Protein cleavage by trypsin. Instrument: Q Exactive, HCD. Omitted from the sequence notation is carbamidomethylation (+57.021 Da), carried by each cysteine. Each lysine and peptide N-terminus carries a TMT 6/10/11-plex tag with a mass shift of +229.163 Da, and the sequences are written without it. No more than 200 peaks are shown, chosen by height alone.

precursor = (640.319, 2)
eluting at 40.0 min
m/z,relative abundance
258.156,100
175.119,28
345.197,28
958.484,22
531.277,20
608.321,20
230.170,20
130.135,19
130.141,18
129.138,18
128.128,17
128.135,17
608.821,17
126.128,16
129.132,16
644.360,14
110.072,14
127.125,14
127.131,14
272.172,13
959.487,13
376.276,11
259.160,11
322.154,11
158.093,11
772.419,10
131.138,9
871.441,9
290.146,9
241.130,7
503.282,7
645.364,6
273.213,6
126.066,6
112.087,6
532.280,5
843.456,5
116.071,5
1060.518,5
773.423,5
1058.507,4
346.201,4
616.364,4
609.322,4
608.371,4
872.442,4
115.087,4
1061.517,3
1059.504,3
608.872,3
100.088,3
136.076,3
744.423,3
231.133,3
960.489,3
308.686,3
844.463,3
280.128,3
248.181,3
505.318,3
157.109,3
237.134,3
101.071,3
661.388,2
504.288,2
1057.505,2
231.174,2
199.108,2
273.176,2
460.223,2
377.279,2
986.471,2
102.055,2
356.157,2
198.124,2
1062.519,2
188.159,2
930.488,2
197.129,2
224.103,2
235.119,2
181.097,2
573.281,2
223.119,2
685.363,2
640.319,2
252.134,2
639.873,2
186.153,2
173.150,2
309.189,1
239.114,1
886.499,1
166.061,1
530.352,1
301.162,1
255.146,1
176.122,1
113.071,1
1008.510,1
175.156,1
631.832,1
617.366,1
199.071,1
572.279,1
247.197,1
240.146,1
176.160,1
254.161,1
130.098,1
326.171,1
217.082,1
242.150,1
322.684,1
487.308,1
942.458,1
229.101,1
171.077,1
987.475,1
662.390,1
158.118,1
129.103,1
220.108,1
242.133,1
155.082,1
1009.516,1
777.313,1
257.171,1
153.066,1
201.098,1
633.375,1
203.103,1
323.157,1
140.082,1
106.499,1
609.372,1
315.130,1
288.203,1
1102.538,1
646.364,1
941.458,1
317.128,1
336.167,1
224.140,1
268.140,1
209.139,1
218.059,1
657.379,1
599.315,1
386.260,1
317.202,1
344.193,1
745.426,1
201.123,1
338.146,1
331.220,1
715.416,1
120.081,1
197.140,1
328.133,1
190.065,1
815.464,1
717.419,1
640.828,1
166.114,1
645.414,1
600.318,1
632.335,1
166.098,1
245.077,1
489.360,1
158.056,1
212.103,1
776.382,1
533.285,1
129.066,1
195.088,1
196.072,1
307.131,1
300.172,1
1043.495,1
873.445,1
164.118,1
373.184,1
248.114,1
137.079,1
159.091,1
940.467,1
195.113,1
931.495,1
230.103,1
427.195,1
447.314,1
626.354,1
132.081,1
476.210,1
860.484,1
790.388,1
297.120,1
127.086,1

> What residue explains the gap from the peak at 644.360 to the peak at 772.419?
That is a gap of 128.059, so it matches glutamine (Q) (residue mass 128.059).

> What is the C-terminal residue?
The residue is arginine (R).

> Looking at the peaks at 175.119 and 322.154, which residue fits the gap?
For a gap of 147.035, the match is methionine (M) with oxidation, with residue mass 147.035.

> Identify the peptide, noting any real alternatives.
DWLQADM[Oxidation]R, probability 0.99

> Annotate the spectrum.
101.071 imm Q | 112.087 imm R-NH3 | 126.128 reporter | 127.125 reporter | 127.131 reporter | 128.128 reporter | 128.135 reporter | 129.132 reporter | 129.138 reporter | 130.135 reporter | 130.141 reporter | 131.138 reporter | 157.109 y1-H2O | 158.093 y1-NH3 | 159.091 imm W | 175.119 y1 | 176.122 y1 M+1 | 230.170 intact tag | 231.174 intact tag M+1 | 258.156 y2-CH4SO | 259.160 y2-CH4SO M+1 | 315.130 QAD internal | 317.202 a1 | 322.154 y2 | 323.157 y2 M+1 | 345.197 b1 | 346.201 b1 M+1 | 373.184 y3-CH4SO | 503.282 a2 | 504.288 a2 M+1 | 531.277 b2 | 532.280 b2 M+1 | 533.285 b2 M+2 | 572.279 y5-CH4SO | 608.321 parent-CH4SO++ | 608.821 parent-CH4SO++ M+1 | 609.322 parent-CH4SO++ M+2 | 616.364 a3 | 617.366 a3 M+1 | 626.354 b3-H2O | 640.319 parent++ | 644.360 b3 | 645.364 b3 M+1 | 646.364 b3 M+2 | 685.363 y6-CH4SO | 744.423 a4 | 745.426 a4 M+1 | 772.419 b4 | 773.423 b4 M+1 | 815.464 a5 | 843.456 b5 | 844.463 b5 M+1 | 871.441 y7-CH4SO | 872.442 y7-CH4SO M+1 | 873.445 y7-CH4SO M+2 | 930.488 a6 | 931.495 a6 M+1 | 940.467 b6-H2O | 941.458 b6-NH3 | 958.484 b6 | 959.487 b6 M+1 | 960.489 b6 M+2

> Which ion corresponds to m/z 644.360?
m/z 644.360, ion b3, the first 3 residues (DWL), charge 1+.

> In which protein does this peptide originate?
Solute carrier family 12 member 2 (Slc12a2, P55012), residues 884 to 891.